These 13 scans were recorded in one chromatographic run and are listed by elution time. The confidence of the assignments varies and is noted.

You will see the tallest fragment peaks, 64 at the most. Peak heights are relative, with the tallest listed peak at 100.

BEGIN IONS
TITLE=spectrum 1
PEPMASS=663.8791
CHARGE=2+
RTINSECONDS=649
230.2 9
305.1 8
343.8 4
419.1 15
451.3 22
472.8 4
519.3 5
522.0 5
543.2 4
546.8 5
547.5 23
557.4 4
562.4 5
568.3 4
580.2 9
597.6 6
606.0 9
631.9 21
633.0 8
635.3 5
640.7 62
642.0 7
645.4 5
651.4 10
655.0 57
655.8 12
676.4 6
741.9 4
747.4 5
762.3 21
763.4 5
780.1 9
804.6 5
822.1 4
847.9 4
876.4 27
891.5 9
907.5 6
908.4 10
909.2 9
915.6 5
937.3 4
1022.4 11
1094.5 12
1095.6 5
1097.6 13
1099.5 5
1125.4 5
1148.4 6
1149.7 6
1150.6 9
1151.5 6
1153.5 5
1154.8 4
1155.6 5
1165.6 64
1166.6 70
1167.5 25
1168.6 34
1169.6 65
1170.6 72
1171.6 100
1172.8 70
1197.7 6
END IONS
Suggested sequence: [TMTpro]-GANEAT[Formyl]K[TMTpro] (40%)
Ion assignments:
451.3,y1+
519.3,a3+
547.5,b3+
562.4,y2-H2O+
580.2,y2+
651.4,y3+
655.0,precursor-H2O++
676.4,b4+
747.4,b5+
762.3,y4-H2O+
780.1,y4+
876.4,b6+

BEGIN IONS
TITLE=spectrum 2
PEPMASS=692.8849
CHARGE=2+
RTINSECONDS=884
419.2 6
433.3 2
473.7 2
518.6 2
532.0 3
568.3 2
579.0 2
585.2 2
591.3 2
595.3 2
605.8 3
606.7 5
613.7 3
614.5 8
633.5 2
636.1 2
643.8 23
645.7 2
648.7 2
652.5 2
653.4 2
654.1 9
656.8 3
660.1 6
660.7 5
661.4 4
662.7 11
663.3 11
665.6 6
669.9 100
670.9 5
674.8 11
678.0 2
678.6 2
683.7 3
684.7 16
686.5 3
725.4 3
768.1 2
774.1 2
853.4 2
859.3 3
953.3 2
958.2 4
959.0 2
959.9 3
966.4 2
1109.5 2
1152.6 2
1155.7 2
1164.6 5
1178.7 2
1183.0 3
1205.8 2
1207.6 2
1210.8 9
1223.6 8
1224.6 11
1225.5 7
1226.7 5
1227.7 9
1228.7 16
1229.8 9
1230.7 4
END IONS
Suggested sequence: [TMTpro]-NLQAQVS[Formyl]HR (85%)
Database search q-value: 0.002
Ion assignments:
419.2,b1+
654.1,y5+
660.1,b3+
683.7,precursor-H2O++
684.7,precursor-NH3++
725.4,y6+
859.3,b5+
958.2,b6+
966.4,y8+
1210.8,b8+

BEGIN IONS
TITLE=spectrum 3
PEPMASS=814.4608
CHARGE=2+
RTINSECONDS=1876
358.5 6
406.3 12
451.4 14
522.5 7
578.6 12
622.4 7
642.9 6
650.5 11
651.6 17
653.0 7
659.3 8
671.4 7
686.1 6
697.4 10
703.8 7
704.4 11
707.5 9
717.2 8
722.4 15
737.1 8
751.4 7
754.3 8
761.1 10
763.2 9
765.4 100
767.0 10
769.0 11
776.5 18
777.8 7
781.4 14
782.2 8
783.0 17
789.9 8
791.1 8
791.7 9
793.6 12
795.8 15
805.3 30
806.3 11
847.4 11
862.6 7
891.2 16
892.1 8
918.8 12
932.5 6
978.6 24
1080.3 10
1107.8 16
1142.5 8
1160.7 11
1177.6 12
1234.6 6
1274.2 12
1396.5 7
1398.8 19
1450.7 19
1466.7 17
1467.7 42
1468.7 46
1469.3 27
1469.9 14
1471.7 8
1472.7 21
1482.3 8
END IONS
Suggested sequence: [TMTpro]-TS[Formyl]EIQSQAK[TMTpro] (65%); else [TMTpro]-TSEIQS[Formyl]QAK[TMTpro] (15%)
Ion assignments, assuming the first:
406.3,b1+
451.4,y1+
522.5,y2+
622.4,a3+
650.5,y3+ or b3+
805.3,precursor-H2O++
978.6,b6+ or y6+
1177.6,b8+

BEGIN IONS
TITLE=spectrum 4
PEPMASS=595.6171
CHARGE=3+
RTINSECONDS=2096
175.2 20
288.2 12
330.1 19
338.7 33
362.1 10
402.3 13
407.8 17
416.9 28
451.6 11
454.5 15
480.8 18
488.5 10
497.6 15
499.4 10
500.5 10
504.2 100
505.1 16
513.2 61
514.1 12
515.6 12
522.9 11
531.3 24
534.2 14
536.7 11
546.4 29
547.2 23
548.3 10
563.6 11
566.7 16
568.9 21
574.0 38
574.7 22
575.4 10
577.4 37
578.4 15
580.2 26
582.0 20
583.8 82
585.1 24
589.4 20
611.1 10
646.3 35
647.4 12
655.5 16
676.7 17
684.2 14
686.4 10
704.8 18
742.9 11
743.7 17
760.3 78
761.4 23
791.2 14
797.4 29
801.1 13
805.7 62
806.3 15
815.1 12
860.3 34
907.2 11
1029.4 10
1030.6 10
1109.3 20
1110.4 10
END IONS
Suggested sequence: [TMTpro]-GNAES[Formyl]SFNDENLR (80%); else [TMTpro]-GNAESS[Formyl]FNDENLR (10%)
Organism: Mus musculus
Ion assignments, assuming the first:
175.2,y1+
288.2,y2+
338.7,b4++
362.1,b1+
402.3,y3+
454.5,y7++
497.6,y8++
504.2,b7-H2O++
513.2,b7++
531.3,y4+
646.3,y5+
647.4,y5+ 13C
655.5,y11++
760.3,y6+
761.4,y6+ 13C
791.2,b5+
805.7,b12++
860.3,b6-H2O+
907.2,y7+
1109.3,y9+
1110.4,y9+ 13C

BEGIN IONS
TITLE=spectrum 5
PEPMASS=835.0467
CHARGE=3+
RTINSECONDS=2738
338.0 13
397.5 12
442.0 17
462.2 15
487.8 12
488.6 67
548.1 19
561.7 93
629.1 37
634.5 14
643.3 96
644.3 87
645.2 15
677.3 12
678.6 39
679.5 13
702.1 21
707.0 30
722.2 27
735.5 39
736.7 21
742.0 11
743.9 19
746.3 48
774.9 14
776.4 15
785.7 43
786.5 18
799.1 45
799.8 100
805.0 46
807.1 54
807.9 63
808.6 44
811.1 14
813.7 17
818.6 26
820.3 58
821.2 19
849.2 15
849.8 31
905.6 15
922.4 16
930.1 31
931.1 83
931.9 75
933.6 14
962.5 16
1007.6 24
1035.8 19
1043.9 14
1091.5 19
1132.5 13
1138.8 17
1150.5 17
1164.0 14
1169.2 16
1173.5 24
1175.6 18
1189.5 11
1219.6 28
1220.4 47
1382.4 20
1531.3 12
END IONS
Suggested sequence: [TMTpro]-ENEC[Carbamidomethyl]HFYAGGQVYPGEAS[Formyl]R (80%)
Ion assignments:
487.8,b5++
548.1,b2+
561.7,b6++
677.3,b3+
678.6,b8++
707.0,b9++
735.5,b10++
799.8,b11++
807.1,y7+
849.2,b12++
1007.6,b15++
1035.8,y18++
1091.5,y10+
1219.6,y12+
1382.4,y13+

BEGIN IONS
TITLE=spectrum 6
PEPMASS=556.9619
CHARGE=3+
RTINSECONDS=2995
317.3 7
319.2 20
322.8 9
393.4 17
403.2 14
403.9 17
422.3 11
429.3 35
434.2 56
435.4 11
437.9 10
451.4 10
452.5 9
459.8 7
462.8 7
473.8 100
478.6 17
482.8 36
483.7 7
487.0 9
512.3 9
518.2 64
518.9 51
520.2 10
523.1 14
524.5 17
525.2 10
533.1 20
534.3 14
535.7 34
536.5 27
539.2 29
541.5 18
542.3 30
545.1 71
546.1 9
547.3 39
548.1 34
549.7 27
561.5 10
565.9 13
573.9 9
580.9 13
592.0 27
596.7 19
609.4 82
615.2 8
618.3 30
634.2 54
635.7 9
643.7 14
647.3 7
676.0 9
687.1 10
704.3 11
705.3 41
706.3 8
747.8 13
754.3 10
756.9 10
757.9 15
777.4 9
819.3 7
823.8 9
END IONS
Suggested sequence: [TMTpro]-TASLT[Formyl]SAASIDGSR (20%); else [TMTpro]-TAS[Formyl]LTSAASIDGSR (10%); else [TMTpro]-TASLTS[Formyl]AASIDGSR (5%)
Ion assignments, assuming the first:
319.2,y3+
434.2,y4+
473.8,b7-H2O++
482.8,b7++
518.2,b8++
547.3,y5+
596.7,y12++
609.4,b10-H2O++
634.2,y6+
676.0,b11++
705.3,y7+
706.3,y7+ 13C

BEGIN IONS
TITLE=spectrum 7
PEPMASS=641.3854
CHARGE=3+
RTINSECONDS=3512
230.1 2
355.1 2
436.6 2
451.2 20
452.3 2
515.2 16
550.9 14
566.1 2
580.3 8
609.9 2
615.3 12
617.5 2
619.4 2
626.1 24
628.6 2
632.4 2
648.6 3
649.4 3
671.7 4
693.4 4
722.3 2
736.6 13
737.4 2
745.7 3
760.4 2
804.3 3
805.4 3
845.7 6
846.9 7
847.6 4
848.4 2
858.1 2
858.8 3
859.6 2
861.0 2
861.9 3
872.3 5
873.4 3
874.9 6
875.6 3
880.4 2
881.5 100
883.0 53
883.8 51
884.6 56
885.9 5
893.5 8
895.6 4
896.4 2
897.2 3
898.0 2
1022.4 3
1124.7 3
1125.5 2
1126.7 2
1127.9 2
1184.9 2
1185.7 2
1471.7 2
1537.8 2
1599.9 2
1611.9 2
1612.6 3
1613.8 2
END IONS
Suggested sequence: [TMTpro]-K[TMTpro]YEAT[Formyl]LEK[TMTpro] (90%)
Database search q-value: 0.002 | Organism: Mus musculus
Ion assignments:
451.2,y1+
452.3,y1+ 13C
515.2,b3++
550.9,b4++
580.3,y2+
615.3,b5++
671.7,b6++
693.4,y3+
736.6,b7++
893.5,y5+
1022.4,y6+
1185.7,y7+
1471.7,b7+

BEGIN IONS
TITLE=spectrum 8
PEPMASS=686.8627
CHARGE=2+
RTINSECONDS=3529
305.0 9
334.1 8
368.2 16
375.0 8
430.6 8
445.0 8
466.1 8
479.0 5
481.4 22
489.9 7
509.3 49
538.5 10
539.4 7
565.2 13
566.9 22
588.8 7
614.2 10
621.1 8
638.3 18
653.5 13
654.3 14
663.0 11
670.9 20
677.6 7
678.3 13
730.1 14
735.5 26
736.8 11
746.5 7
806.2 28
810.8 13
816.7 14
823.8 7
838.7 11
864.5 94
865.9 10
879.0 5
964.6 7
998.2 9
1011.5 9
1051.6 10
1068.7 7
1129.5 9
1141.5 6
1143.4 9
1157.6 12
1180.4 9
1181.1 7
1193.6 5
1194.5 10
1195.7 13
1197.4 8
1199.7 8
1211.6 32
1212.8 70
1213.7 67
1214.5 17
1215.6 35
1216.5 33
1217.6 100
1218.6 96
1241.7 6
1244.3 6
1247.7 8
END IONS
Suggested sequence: [TMTpro]-GFPEAASSFR (99%)
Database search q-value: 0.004 | Organism: Mus musculus
Ion assignments:
334.1,a1+
481.4,a2+
509.3,b2+
638.3,y6+
735.5,b4+
864.5,y8+
964.6,b7+
1011.5,y9+
1051.6,b8+

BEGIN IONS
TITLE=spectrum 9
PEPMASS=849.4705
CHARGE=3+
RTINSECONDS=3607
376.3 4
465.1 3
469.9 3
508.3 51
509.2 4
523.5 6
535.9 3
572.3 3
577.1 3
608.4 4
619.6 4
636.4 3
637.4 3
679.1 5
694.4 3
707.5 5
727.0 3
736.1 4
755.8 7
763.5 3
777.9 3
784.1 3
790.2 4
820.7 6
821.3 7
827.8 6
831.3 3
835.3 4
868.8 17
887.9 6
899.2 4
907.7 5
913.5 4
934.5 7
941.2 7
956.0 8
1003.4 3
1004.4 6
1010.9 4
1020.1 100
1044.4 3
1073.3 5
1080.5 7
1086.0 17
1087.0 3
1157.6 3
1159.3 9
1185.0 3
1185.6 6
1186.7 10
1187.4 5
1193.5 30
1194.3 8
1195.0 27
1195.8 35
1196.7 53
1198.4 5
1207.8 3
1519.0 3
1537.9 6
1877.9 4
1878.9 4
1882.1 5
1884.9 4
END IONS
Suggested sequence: [TMTpro]-AFLSSPEHVNRPINGN[Deamidated]GK[TMTpro] (65%); else [TMTpro]-AFLSSPEHVNRPIN[Deamidated]GNGK[TMTpro] (20%)
Ion assignments, assuming the first:
376.3,b1+
508.3,y2+
509.2,y2+ 13C
523.5,b2+
608.4,a3+
636.4,b3+
755.8,y11++
868.8,y13++
956.0,y15++
1004.4,y7+
1020.1,b16++
1086.0,y17++

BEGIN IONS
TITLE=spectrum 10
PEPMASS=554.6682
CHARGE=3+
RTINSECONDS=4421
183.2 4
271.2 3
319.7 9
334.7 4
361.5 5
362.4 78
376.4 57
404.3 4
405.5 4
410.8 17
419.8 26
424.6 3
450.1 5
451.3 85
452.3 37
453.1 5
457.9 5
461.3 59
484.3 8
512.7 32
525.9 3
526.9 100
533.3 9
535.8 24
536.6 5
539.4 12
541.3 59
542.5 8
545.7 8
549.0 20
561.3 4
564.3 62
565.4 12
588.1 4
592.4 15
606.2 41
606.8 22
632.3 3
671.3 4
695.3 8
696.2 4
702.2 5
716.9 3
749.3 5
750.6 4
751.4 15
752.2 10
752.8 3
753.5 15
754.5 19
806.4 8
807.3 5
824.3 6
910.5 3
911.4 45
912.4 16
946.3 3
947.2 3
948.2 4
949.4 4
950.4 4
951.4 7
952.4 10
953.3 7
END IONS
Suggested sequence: [TMTpro]-VHPIST[Formyl]MIK[TMTpro] (90%)
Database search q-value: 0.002 | Organism: Mus musculus
Ion assignments:
271.2,b2++
319.7,b3++
376.4,b4++
404.3,b1+
410.8,b5-H2O++
419.8,b5++
451.3,y1+
484.3,b6++
512.7,y6++
541.3,b2+
542.5,b2+ 13C
561.3,y7++
564.3,y2+
565.4,y2+ 13C
606.2,b8++
695.3,y3+
696.2,y3+ 13C
751.4,b4+
806.4,y4-H2O+
807.3,y4-H2O+ 13C
911.4,y5+
912.4,y5+ 13C

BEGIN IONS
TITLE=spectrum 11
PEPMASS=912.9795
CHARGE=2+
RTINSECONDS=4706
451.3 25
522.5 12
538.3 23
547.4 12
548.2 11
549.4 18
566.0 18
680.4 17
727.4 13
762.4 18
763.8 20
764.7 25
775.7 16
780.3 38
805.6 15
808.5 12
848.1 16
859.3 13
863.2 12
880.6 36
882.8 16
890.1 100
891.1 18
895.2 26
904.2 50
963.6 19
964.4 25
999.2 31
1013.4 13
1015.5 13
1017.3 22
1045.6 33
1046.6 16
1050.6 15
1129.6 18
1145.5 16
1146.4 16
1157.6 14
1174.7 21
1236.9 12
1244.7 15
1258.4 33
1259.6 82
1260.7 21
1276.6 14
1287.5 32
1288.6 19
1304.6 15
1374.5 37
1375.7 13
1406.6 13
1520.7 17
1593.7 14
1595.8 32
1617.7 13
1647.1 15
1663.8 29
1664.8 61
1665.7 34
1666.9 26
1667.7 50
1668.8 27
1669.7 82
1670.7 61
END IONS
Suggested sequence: [TMTpro]-S[Formyl]EFYADEISK[TMTpro] (85%)
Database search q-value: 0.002
Ion assignments:
451.3,y1+
538.3,y2+
549.4,b2+
762.4,y4-H2O+
780.3,y4+
859.3,b4+
904.2,precursor-H2O++
1045.6,b6+
1046.6,b6+ 13C
1129.6,y7+
1276.6,y8+
1287.5,b8+
1288.6,b8+ 13C
1374.5,b9+

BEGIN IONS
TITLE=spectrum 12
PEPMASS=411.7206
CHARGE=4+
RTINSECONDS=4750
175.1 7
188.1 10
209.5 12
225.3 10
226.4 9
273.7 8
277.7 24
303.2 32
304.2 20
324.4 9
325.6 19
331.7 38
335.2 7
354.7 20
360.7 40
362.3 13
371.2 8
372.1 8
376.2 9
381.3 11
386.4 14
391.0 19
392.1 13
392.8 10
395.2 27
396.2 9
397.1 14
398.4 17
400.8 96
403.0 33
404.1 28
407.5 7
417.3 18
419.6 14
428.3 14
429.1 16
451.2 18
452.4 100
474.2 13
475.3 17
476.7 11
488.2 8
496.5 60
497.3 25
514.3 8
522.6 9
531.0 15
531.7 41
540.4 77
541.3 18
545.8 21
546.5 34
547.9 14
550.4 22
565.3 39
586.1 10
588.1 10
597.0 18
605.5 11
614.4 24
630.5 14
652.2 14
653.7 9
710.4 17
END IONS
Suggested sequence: [TMTpro]-FLSHWDHIT[Formyl]R (90%)
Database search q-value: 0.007
Ion assignments:
175.1,y1+
331.7,y7+++
335.2,y5++
360.7,y8+++
407.5,precursor-H2O++++
417.3,y3+
428.3,y6++
452.4,b1+
496.5,y7++
540.4,y8++
545.8,b6++
565.3,b2+
597.0,y9++
614.4,b7++

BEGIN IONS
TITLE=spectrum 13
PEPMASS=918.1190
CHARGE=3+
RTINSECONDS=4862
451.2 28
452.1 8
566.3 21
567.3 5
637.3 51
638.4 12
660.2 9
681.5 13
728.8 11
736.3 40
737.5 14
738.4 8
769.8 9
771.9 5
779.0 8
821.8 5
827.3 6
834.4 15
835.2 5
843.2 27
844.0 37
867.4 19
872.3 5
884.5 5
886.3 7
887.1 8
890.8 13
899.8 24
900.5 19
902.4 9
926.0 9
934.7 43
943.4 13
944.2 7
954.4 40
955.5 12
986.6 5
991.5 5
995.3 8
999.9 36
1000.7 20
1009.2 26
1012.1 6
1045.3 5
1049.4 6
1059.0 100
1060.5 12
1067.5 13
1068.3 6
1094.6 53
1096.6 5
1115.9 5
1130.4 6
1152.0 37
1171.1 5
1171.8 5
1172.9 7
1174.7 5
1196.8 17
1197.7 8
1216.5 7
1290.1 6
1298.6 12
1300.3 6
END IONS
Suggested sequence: [TMTpro]-FHTVRDEEC[Trioxidation]SELSMVADK[TMTpro] (85%)
Ion assignments:
451.2,y1+
566.3,y2+
567.3,y2+ 13C
637.3,y3+
638.4,y3+ 13C
660.2,b8++
736.3,y4+
769.8,b10-H2O++
779.0,b10++
834.4,b11-H2O++
843.2,b11++
867.4,y5+
899.8,b12++
943.4,b13++
954.4,y6+
955.5,y6+ 13C
999.9,b14-H2O++
1009.2,b14++
1059.0,b15++
1060.5,b6+
1067.5,y7+
1068.3,y7+ 13C
1152.0,b17++

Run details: Sample organism: Mus musculus. The sample: material: liver; mixed channels: liver from 8 mouse strains (129S1/SvImJ, A/J, C57BL/6J, CAST/EiJ, NOD/ShiLtJ, NZO/HlLtJ, PWK/PhJ, WSB/EiJ). Digestion of the proteins employed trypsin. Tandem mass spectra were obtained on Orbitrap Eclipse by means of CID fragmentation. The fragment scans are low resolution (about ±0.5 m/z).